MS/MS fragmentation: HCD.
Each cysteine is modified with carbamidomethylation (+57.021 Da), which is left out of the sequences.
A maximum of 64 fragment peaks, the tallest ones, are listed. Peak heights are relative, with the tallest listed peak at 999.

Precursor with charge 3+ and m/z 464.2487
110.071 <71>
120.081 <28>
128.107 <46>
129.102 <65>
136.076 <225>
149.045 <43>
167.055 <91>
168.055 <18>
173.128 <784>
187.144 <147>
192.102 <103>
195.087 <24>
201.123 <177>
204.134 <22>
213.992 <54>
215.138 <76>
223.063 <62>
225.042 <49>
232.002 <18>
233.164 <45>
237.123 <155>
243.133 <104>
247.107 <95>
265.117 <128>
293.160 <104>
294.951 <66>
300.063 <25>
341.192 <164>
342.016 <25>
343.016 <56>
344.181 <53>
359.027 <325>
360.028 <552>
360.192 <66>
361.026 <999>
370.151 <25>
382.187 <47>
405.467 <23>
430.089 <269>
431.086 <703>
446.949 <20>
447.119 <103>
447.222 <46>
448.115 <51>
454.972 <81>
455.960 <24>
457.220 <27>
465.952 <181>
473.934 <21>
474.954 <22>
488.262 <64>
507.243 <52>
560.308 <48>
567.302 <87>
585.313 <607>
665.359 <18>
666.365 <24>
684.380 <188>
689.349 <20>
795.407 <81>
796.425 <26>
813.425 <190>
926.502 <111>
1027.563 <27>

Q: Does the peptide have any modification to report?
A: No, nothing to report.

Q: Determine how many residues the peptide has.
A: Number of residues: 12.

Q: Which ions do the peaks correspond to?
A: a2 = 173.128, y5 = 585.313, Y immonium = 136.076, y7 = 813.425, y6 = 684.380, b2 = 201.123, y3 = 341.192, y8 = 926.502, y5++ = 293.160, y7-H2O = 795.407, H immonium = 110.071, y1-H2O = 129.102, y4 = 488.262, internal TIE = 344.181, internal YTIE = 507.243, b5-H2O = 560.308, internal PFH = 382.187, b4-H2O = 447.222, F immonium = 120.081, y9 = 1027.563, y2 = 204.134, b6-H2O = 689.349

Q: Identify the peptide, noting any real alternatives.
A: TVYTIEVPFHGK, probability 0.99

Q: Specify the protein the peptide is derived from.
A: StAR-related lipid transfer protein 3 (STARD3, Q14849), residues 270 to 281.